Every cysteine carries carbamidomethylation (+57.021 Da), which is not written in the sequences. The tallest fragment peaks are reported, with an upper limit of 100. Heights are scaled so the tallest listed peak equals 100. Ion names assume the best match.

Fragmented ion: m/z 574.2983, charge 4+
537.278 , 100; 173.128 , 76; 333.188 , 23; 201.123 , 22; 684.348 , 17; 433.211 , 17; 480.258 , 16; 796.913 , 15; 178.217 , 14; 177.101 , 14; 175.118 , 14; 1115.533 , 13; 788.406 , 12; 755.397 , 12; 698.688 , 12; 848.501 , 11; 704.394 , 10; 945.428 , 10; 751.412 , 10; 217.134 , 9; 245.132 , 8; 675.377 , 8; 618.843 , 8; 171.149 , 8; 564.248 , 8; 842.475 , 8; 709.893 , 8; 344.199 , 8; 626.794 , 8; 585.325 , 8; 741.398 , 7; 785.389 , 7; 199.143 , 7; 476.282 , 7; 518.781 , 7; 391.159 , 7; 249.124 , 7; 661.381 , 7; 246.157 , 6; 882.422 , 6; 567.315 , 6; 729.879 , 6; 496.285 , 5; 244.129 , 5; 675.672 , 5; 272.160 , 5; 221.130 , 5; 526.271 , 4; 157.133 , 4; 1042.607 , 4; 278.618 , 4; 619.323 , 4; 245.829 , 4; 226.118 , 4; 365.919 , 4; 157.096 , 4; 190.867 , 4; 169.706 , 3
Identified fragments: 173.128 [a2] | 175.118 [y1] | 201.123 [b2] | 221.130 [internal-TF-CO] | 244.129 [internal-DK] | 246.157 [y2] | 249.124 [internal-TF] | 272.160 [b3] | 333.188 [y3] | 391.159 [internal-AGFD] | 480.258 [y4] | 537.278 [y5] | 618.843 [b12^2] | 626.794 [y11^2] | 675.377 [b13^2] | 684.348 [y6] | 698.688 [y19^3] | 755.397 [b14^2] | 785.389 [y7] | 788.406 [y14^2] | 796.913 [b15-H2O^2] | 945.428 [y8] | 1042.607 [b10] | 1115.533 [y10]
Possible identities:
1. SLAGFDKPILHGLCTFGFSAR 0.99
Modifications: only the fixed ones
Calculated monoisotopic mass: 2293.1678 Da
Error: -1.6 ppm
Matched intensity: 63%
Protein: Peroxisomal multifunctional enzyme type 2 (HSD17B4, P51659)
Protein positions: 522-542
Protein's organism: Homo sapiens
Cleavage: one end was not made by the enzyme

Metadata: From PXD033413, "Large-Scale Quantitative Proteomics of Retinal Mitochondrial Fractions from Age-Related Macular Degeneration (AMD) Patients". Source species: Homo sapiens. The sample: material: retinal pigment epithelium, organelle-enriched fraction; clinical group: early AMD (Minnesota Grading System stage 2). Digestion was done with trypsin. MS instrument: Orbitrap Fusion Lumos.